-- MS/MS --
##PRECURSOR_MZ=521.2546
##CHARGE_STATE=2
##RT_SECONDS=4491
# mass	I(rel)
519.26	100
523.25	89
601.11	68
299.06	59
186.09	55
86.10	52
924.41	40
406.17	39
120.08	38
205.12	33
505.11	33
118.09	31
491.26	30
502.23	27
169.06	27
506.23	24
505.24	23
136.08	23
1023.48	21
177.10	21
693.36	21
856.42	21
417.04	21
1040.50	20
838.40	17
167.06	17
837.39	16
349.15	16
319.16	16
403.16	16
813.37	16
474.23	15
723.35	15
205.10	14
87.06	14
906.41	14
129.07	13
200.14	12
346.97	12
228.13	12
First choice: GQYGIGFNSV
Probability: 99%
Calculated monoisotopic mass: 1040.4927 Da
Measured neutral mass: 1040.495 Da
Order not shown by the fragments: G1-Q2, G6-F7
Assignments: imm(L/I) = 86.10 | imm(N) = 87.06 | y1 = 118.09 | imm(F) = 120.08 | imm(Y) = 136.08 | b2-NH3 = 169.06 | int. GF-CO = 177.10 | b2 = 186.09 | int. GF = 205.10 | y2 = 205.12 | int. GIG = 228.13 | y3 = 319.16 | b3 = 349.15 | b4 = 406.17 | a5 = 491.26 | b5-NH3 = 502.23 | y5-H2O = 505.24 | y5-NH3 = 506.23 | b5 = 519.26 | y5 = 523.25 | y7 = 693.36 | b7 = 723.35 | b8 = 837.39 | y8 = 856.42 | b9-H2O = 906.41 | b9 = 924.41

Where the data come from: The sample was prepared from Homo sapiens. Sample conditions: run type: fraction series; strain: SK-N-MC expressing HLA-A*02:01; material: cells; health: Ewing sarcoma; treatment: untreated; extract: HLA class I peptides (bb7.2 immunoprecipitation); fraction: 1. No digest: the peptides were measured without adding a protease. Spectra from Orbitrap Fusion.